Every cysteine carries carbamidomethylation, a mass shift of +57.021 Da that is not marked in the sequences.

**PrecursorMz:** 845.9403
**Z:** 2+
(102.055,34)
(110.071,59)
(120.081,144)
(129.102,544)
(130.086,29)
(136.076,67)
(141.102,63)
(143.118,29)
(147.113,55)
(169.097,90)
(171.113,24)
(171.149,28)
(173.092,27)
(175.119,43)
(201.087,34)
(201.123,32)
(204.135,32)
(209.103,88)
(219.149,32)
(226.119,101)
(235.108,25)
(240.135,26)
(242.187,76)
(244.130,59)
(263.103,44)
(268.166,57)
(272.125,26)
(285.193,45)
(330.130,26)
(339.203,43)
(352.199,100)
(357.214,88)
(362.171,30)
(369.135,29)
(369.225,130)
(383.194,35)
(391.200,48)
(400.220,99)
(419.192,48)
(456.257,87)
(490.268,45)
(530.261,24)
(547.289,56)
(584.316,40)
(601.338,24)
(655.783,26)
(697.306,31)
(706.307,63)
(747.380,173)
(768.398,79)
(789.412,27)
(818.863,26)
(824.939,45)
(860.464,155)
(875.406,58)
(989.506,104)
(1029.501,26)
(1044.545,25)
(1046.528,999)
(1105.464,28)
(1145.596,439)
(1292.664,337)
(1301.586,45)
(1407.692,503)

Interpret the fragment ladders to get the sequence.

Neutral precursor mass: 1689.866 Da, from m/z 845.9403 at charge 2+.

y ions in order from the C-terminus, measured from water plus a proton (19.018):
y1 175.119: +156.101 = R
y3 369.225: +194.106 = maybe P + P
y4 456.257: +87.032 = S
y5 584.316: +128.059 = Q
y6 747.380: +163.064 = Y
y7 860.464: +113.084 = L/I
y8 989.506: +129.042 = E
y9 1046.528: +57.022 = G
y10 1145.596: +99.068 = V
y11 1292.664: +147.068 = F
y12 1407.692: +115.028 = D
Subtracting the last y ion from MH+: 283.18 = a gap of unknown composition

These steps get as far as (283.18 Da)DFVGELYQS(194.106 Da)R, leaving the gaps open. Read L as L or I.

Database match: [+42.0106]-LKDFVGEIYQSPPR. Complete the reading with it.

283.18: [+42.0106]-LK, 283.190 by calculation
194.106: PP, 194.106 by calculation
Total: 1689.873 Da calculated, 1689.866 Da from the precursor.

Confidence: confident
Interpreted peaks: y9 at 1046.53; y12 at 1407.69; y10 at 1145.60; y11 at 1292.66; y6 at 747.38; y7 at 860.46; immonium F at 120.08; y3 at 369.23; y8 at 989.51; y3-NH3 at 352.20; y4 at 456.26; y13++ at 768.40; immonium Y at 136.08; internal KD at 244.13; internal DFVG at 419.19; internal KDF at 391.20; internal KDFV at 490.27; internal DF at 263.10; y1 at 175.12; y5 at 584.32; immonium E at 102.06; internal DFV at 362.17; y9-NH3 at 1029.50; internal DF-CO at 235.11